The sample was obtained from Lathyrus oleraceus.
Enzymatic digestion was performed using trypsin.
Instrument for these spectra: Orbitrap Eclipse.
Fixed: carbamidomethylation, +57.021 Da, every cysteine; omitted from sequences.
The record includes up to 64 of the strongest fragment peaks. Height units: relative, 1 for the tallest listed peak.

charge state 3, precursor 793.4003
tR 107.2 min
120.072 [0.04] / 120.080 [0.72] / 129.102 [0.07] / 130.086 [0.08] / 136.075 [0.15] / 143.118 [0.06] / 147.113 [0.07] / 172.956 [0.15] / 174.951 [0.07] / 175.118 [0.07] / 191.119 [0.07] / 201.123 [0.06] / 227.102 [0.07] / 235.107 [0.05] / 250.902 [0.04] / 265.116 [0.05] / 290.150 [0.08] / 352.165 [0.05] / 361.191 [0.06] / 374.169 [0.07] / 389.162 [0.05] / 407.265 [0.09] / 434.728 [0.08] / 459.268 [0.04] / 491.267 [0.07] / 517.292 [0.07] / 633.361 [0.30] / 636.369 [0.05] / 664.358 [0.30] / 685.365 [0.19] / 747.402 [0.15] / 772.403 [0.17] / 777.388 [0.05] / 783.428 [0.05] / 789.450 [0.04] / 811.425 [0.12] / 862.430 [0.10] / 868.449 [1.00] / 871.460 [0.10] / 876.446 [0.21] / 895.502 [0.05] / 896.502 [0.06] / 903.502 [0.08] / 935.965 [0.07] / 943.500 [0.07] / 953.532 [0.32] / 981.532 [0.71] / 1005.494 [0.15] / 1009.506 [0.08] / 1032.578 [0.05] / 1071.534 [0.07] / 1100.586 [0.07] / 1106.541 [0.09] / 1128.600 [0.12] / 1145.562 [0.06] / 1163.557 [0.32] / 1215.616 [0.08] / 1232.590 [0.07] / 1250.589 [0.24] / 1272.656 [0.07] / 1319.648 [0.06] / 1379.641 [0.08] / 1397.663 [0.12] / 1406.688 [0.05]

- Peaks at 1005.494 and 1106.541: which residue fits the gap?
  The gap comes to 101.047. The residue that fits is threonine (T), residue mass 101.048.

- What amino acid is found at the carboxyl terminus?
  That is lysine (K).

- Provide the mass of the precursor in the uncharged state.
  Taking the proton mass 1.00728 off the m/z and then multiplying by 3 gives 2377.179 Da.

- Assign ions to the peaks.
  147.113 [y1 +K] | 407.265 [y3 +FI] | 633.361 [y5 +PE] | 747.402 [y6 +N] | 876.446 [y7 +E] | 1005.494 [y8 +E] | 1106.541 [y9 +T] | 1163.557 [y10 +G] | 1250.589 [y11 +S] | 1397.663 [y12 +F] | 517.292 [b5] | 664.358 [b6 +F] | 811.425 [b7 +F] | 868.449 [b8 +G] | 434.728 [b8 2+] | 981.532 [b9 +I] | 491.267 [b9 2+] | 1128.600 [b10 +F] | 1272.656 [b12 +SG] | 129.102 [y1-H2O] | 130.086 [y1-NH3] | 1232.590 [y11-H2O] | 1379.641 [y12-H2O] | 783.428 [a7] | 953.532 [a9] | 227.102 [internal PE] | 235.107 [internal FS] | 290.150 [internal AAF] | 352.165 [internal FFG] | 374.169 [internal PEF] | 120.080 [imm. F]

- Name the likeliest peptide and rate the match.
  RAAFAFFGIFSGTEENPEFIK
Confidence: 99%